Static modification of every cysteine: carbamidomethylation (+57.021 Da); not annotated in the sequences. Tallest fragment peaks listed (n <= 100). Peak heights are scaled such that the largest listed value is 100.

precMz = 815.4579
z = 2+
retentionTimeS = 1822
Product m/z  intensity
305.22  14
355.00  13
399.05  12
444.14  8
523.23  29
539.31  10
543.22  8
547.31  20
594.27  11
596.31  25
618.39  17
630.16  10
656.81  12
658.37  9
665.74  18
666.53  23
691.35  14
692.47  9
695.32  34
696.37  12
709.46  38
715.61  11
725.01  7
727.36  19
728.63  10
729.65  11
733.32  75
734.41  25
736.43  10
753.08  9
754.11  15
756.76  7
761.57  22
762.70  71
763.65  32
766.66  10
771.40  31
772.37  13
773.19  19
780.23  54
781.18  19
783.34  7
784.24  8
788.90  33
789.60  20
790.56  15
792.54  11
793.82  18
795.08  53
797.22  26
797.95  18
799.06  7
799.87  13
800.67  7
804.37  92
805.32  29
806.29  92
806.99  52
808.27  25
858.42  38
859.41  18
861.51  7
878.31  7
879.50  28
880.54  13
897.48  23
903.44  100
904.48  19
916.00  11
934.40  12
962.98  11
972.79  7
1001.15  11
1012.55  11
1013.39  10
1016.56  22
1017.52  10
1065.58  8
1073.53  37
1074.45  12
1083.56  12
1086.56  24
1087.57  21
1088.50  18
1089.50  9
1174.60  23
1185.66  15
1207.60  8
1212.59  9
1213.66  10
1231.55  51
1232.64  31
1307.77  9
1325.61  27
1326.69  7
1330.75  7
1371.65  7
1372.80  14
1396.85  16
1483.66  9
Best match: LSVVGTGIVAN(deam)AEIASK (confidence 99%)
PTMs: deamidation on N11; Molecular formula: C71H124N18O25; Theoretical neutral mass: 1628.8985 Da; Mass error: +1.7 ppm; Share of listed intensity explained: 45%; Backbone bonds with an ion: 14 of 16; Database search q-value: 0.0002; Residues whose order the peaks leave open: L1-V3
Ion assignments:
305.22,y(3)
539.31,b(6)-H2O
547.31,y(5)
596.31,b(7)-H2O
618.39,y(6)
709.46,b(8)-H2O
727.36,b(8)
733.32,y(7)
734.41,y(7) M+1
804.37,y(8)
805.32,y(8) M+1
806.29,parent-H2O^2
879.50,b(10)-H2O
880.54,b(10)-H2O M+1
897.48,b(10)
903.44,y(9)
904.48,y(9) M+1
1012.55,b(11)
1016.56,y(10)
1017.52,y(10) M+1
1065.58,b(12)-H2O
1073.53,y(11)
1074.45,y(11) M+1
1083.56,b(12)
1174.60,y(12)
1212.59,b(13)
1231.55,y(13)
1232.64,y(13) M+1
1307.77,b(14)-H2O
1325.61,b(14)
1326.69,b(14) M+1
1330.75,y(14)
1396.85,b(15)
1483.66,b(16)

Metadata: Taxonomy: Eubacterium limosum. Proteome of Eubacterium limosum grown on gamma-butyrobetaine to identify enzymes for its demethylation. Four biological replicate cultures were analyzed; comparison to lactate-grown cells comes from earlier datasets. Sample conditions: strain: ATCC 8486; genome: CP019962.1; material: cells; treatment: gamma-butyrobetaine as growth substrate; dose: 50 mM; medium: defined anaerobic low salt medium. The digest was prepared with trypsin. The instrument used was Orbitrap Fusion. Fragment masses are of low resolution, good to about 0.5 m/z.